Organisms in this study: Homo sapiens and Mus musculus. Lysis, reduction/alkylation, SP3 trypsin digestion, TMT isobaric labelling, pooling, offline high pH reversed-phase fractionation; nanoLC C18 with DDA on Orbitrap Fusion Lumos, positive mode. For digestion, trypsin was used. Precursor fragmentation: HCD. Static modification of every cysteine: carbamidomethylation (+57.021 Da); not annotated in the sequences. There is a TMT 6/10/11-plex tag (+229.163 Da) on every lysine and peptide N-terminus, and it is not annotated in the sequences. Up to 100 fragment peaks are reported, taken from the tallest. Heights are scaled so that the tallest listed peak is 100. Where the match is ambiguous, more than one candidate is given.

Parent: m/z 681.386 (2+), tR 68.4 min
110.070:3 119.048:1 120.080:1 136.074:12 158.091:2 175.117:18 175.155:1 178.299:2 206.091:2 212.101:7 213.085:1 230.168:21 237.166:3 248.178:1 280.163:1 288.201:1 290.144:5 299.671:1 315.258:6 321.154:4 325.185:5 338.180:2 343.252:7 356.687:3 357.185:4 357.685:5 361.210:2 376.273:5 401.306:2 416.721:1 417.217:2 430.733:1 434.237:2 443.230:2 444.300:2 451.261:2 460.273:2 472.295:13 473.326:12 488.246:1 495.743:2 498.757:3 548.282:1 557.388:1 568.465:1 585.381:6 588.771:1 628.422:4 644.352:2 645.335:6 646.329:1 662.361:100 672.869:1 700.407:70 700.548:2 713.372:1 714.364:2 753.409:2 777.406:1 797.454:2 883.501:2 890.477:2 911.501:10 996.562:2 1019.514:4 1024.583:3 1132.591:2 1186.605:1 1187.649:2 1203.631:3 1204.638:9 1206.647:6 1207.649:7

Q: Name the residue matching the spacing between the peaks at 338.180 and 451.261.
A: The gap is 113.081, which matches leucine or isoleucine (L/I), residue mass 113.084.

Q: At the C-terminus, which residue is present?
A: R, that is, arginine.

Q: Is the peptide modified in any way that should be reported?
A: No.

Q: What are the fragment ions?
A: 136.074 immonium Y | 158.091 y1-NH3 | 175.117 y1 | 212.101 int. PN | 213.085 int. DP | 230.168 tag ion | 315.258 a1 | 321.154 y2-NH3 | 325.185 int. PNL | 338.180 y2 | 343.252 b1 | 434.237 y3-NH3 | 444.300 a2 | 451.261 y3 | 472.295 b2 | 488.246 int. PNLY | 548.282 y4-NH3 | 557.388 a3 | 585.381 b3 | 645.335 y5-NH3 | 662.361 y5 | 672.869 precursor-NH3++ | 700.407 b4 | 797.454 b5 | 883.501 a6 | 890.477 y7 | 911.501 b6 | 1019.514 y8 | 1024.583 b7 | 1187.649 b8

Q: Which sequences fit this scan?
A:
1. LELDPNLYR, confident, 99%

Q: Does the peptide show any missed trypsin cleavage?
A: Missed cleavages: none.